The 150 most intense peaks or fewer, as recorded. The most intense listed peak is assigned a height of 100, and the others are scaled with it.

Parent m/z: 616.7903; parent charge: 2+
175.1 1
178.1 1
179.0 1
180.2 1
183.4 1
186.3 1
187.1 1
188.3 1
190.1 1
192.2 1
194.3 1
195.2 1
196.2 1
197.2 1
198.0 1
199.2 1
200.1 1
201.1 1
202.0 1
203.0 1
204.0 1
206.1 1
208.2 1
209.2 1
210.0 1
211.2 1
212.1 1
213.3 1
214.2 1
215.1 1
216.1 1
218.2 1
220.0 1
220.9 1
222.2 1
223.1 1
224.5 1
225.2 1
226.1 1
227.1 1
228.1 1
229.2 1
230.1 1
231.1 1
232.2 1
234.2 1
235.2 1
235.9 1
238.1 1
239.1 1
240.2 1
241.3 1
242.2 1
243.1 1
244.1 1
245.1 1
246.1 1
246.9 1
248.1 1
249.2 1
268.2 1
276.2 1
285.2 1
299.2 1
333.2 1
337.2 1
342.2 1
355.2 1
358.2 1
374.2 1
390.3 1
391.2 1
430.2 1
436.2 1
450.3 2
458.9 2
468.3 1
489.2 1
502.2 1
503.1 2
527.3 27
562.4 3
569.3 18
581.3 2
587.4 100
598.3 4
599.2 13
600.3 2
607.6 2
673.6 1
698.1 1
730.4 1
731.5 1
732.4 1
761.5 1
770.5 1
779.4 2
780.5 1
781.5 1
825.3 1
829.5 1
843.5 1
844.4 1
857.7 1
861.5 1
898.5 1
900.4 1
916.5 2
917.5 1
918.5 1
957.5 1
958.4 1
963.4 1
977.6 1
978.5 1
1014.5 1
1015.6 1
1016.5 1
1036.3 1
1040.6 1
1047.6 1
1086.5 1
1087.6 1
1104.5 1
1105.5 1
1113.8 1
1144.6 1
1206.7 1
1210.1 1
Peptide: (+27.99)-C(+57.02)KHFELGGEK
Conf.: 0.35
Also possible: something else [0.65]
Fragment ions: no ion series assigned

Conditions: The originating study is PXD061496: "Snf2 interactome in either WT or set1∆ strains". Biological source: Saccharomyces cerevisiae. The study asks whether the histone H3K4 methyltransferase complex SET1C/COMPASS interacts with and methylates the SWI/SNF remodeler subunit Snf2 in vivo. GFP-tagged Snf2 was affinity-purified with GFP nanobodies from wild-type and set1 deletion yeast strains (three biological replicates each, plus untagged controls), and co-purifying proteins and modifications were identified by LC-MS/MS. The sample: material: Snf2-GFP affinity purification; extract: GFP nanobody pull-down, in-gel trypsin digest. Digestion: trypsin. Acquired on Orbitrap Fusion. Expect fragment mass errors of up to 0.5 m/z.